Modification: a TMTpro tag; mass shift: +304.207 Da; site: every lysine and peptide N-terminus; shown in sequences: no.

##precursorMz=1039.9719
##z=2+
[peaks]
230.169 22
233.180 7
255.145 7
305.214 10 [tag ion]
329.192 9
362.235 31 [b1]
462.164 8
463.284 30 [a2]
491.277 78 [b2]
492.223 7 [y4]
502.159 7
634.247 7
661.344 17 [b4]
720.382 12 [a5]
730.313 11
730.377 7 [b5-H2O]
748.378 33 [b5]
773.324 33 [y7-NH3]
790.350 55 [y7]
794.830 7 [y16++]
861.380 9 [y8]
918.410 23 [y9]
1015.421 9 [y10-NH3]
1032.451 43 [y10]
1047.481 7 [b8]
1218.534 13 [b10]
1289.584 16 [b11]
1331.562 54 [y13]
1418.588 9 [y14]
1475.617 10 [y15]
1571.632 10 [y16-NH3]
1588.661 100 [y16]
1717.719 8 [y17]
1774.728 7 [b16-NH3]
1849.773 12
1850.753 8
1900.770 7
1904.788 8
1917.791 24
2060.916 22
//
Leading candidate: GEP[Oxidation]GSP[Oxidation]GENGAP[Oxidation]GQM[Oxidation]GP[Oxidation]R - 75%
Neutral mass: 2077.929 Da

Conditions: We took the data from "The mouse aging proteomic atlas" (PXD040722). This one is from Mus musculus. Recorded for this sample: strain: C57BL/6J; genotype: wild type; mixed in run: ages 6, 15, 24 and 30 months. Protease used: trypsin. Spectra were acquired on Orbitrap Fusion Lumos.